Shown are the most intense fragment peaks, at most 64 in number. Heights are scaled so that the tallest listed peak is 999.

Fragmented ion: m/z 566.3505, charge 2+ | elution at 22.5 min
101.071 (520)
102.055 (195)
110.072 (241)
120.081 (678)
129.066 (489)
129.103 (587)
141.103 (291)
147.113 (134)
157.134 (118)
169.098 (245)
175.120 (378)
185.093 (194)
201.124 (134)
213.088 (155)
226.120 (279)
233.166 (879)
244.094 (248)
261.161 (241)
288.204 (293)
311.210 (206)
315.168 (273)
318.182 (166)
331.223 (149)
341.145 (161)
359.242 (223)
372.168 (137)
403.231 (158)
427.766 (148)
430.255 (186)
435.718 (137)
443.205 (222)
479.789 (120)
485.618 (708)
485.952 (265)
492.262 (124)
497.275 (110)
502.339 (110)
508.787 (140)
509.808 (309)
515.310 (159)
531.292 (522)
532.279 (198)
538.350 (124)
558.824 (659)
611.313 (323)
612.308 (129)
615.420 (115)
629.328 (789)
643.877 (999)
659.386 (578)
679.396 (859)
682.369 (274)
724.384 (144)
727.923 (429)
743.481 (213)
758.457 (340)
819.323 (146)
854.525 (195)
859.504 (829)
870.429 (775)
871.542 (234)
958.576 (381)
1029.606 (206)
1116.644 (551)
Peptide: LFQQLLNKK, probability 99%
Modified residues: none
Theoretical neutral mass: 1130.6812 Da
Mass error: +4.7 ppm
Share of listed intensity explained: 20%
Bonds covered: 6 of 8
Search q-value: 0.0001
Protein match: Conserved hypothetical archaeal protein (MMP0934, Q6LYQ4)
Location: 118-126
Measured neutral mass: 1130.686 Da
Order not fixed by the main ion series: L6-K8
Ion assignments: 101.07 imm(Q); 120.08 imm(F); 129.10 y1-H2O; 147.11 y1; 233.17 a2; 261.16 b2; 427.77 y7-NH3^2+; 502.34 y4; 509.81 y8^2+; 615.42 y5; 743.48 y6; 871.54 y7
Likely interfering peptide: GADPAGISAVTVKGDIAR/3 at m/z 566.65, with 129.07 b2; 175.12 y1; 244.09 b3; 341.15 b4; 359.24 y3; 531.29 y5; 659.39 y6; 758.46 y7; 859.50 y8; 958.58 y9; 1029.61 y10; 1116.64 y11

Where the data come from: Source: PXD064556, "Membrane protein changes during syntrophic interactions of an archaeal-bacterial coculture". Species in the dataset: Nitratidesulfovibrio vulgaris str. Hildenborough and Methanococcus maripaludis S2. Experimental condition: material: whole cells; medium: CCMA medium, anaerobic, 37 °C; time: stationary phase. The protease used was trypsin. MS instrument: Orbitrap Exploris 480 | fragmentation: HCD.